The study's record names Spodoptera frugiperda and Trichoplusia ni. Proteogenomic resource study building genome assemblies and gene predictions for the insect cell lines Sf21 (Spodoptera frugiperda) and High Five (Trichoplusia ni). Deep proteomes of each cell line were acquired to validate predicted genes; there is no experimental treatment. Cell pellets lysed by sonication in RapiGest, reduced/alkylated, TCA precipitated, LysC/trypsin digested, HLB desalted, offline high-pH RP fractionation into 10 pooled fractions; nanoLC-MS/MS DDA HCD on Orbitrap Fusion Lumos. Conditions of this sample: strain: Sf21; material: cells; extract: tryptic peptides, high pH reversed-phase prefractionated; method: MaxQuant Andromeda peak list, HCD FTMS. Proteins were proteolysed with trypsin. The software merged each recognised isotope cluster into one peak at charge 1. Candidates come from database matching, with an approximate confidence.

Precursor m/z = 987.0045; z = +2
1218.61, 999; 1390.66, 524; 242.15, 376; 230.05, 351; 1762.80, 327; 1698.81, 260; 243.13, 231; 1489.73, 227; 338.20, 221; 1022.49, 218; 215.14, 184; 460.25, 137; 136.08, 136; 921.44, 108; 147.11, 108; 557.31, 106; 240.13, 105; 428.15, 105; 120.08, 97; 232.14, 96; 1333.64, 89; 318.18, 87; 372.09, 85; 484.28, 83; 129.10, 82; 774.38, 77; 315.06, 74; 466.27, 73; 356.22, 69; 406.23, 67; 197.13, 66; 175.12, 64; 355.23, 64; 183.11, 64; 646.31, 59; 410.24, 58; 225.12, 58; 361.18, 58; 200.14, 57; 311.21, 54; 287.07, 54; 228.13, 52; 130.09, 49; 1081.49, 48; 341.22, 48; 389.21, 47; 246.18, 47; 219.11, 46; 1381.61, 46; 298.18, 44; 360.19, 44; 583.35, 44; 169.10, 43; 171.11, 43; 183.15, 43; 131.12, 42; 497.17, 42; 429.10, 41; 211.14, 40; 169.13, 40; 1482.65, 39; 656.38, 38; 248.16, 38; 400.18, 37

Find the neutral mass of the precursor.
Neutral mass: 1971.994 Da; formula: (m/z − 1.00728) × 2.

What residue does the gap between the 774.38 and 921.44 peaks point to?
gap=147.06; residue=phenylalanine (F); residue mass=147.07

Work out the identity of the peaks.
immonium F = 120.08, PV-CO internal = 169.13, y1 = 175.12, PV internal = 197.13, QV-CO internal = 200.14, a2 = 215.14, b2-H2O = 225.12, QV internal = 228.13, y2 = 232.14, LQ internal = 242.15, b2 = 243.13, PVT internal = 298.18, b3-H2O = 338.20, LQV internal = 341.22, ILQ internal = 355.23, b3 = 356.22, y3 = 361.18, QVGD internal = 400.18, y4 = 460.25, b4-H2O = 466.27, b4 = 484.28, y6 = 646.31, y7 = 774.38, y8 = 921.44, y9 = 1022.49, y11 = 1218.61, y12 = 1333.64, y13 = 1390.66, y14 = 1489.73

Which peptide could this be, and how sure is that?
EILQVGDPVTFQADVEGR (confidence 99%)

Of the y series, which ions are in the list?
y1, y2, y3, y4, y6, y7, y8, y9, y11, y12, y13 and y14.

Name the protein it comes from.
Cold shock domain-containing protein E1 isoform X1 (LOC118261807, A0A9R0E6D1, Spodoptera frugiperda), residues 730 to 747; it is shared, with other genes numbering 2.